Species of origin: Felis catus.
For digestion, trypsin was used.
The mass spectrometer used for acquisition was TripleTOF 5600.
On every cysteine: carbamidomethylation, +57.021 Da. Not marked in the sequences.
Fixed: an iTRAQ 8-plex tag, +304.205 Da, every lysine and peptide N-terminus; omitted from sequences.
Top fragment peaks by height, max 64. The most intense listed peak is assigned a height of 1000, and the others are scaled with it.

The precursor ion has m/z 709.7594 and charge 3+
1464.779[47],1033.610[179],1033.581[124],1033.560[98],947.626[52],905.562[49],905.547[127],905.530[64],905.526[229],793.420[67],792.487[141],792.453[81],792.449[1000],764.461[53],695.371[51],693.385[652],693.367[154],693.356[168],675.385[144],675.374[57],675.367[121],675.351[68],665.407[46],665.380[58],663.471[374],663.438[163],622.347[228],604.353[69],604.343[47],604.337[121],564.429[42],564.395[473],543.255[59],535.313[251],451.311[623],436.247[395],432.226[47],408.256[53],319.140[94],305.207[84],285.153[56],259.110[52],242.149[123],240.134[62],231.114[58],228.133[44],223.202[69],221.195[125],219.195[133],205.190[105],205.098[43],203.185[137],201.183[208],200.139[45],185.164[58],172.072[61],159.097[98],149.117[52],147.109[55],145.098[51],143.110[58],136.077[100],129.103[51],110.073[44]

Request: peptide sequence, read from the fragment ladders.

The precursor's neutral mass is 2126.256 Da, given m/z 709.7594 and charge 3+.

y series (read from the C-terminus; start 19.018, water plus a proton):
y1 451.311: +432.293 = K(+304.21)
y2 564.395: +113.084 = L/I
y3 663.471: +99.076 = V
y? 947.626: +284.155 = a gap that may be Q + R (this step gives no order)
Spacing between the final y ion and MH+: 1179.64 = residues not identified by this step

b series read N-terminus first; origin at a proton (1.007):
b1 436.247: +435.240 = M with the terminal +304.21
b2 535.313: +99.066 = V
b3 622.347: +87.034 = S
b4 693.385: +71.038 = A
b5 792.453: +99.068 = V
b6 905.547: +113.094 = L/I
b7 1033.610: +128.063 = Q

Between the cleavages of b 1033.610 and y 947.626, by the precursor mass: 147.03 = F

Partial sequence: MVSAVLQF[gap 284.155]VLK. Leu and Ile weigh the same, so both are written L.

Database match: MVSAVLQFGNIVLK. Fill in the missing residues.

GNI accounts for the 284.155 gap (calc. 284.148).
The peptide's calculated mass is 2126.275 Da.

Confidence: 99%
Identified fragments: 693.39 (b4), 451.31 (y1), 564.40 (y2), 436.25 (b1), 663.47 (y3), 535.31 (b2), 622.35 (b3), 1033.61 (b7), 675.39 (b4-H2O), 905.55 (b6), 242.15 (internal LQ), 319.14 (internal FGN), 305.21 (whole tag), 792.45 (b5), 172.07 (internal GN), 285.15 (internal GNI), 408.26 (a1), 764.46 (a5), 947.63 (y6), 604.34 (b3-H2O), 1464.78 (b11), 200.14 (internal NI-CO), 228.13 (internal NI), 205.10 (internal FG)